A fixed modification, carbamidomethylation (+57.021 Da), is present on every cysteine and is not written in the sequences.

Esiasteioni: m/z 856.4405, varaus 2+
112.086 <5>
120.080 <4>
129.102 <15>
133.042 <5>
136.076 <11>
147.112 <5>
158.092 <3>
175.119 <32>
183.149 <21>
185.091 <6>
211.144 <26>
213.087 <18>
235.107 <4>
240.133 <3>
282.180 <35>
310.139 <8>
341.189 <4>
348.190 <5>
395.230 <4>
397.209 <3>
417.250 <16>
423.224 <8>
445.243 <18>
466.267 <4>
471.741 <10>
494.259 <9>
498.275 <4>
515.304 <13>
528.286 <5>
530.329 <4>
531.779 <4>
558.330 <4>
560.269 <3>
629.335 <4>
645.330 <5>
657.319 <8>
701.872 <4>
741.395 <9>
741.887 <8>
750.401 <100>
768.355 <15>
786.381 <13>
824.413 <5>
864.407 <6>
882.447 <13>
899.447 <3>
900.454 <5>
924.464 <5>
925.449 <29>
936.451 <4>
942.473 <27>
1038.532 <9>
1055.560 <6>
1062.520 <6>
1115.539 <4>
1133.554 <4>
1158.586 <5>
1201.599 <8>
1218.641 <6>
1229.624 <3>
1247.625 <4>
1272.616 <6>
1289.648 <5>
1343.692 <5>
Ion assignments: 175.119 (y1+) | 515.304 (y4+) | 942.473 (y8+) | 471.741 (y8++) | 1055.560 (y9+) | 528.286 (y9++) | 1289.648 (y11+) | 645.330 (y11++) | 701.872 (y12++) | 750.401 (y13++) | 213.087 (b2+) | 310.139 (b3+) | 423.224 (b4+) | 494.259 (b5+) | 657.319 (b6+) | 158.092 (y1-NH3+) | 498.275 (y4-NH3+) | 924.464 (y8-H2O+) | 925.449 (y8-NH3+) | 1038.532 (y9-NH3+) | 1201.599 (y10-NH3+) | 1272.616 (y11-NH3+) | 741.395 (y13-H2O++) | 741.887 (y13-NH3++) | 185.091 (a2+) | 395.230 (a4+) | 466.267 (a5+) | 183.149 (int PL-CO) | 211.144 (int PL) | 235.107 (int AY) | 282.180 (int PLA) | 348.190 (int LAY) | 397.209 (int DPLA) | 445.243 (int PLAY) | 558.330 (int PLAYL) | 112.086 (Imm-R-NH3) | 136.076 (Imm-Y)
Best hit: PDPLAYLPNSEPSRR - 99%
Modifications: none
Elemental formula: C75H118N22O24
Precursor mass error: -1.5 ppm
Explained intensity: 74%
Backbone bonds with an ion: 8 of 14
Observed mass: 1710.866 Da
Order not shown by the fragments: P1-D2, P8-E11, P12-R14

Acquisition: Conditions of this sample: run type: standard. Fragmentation type: HCD. Material: synthetic peptides.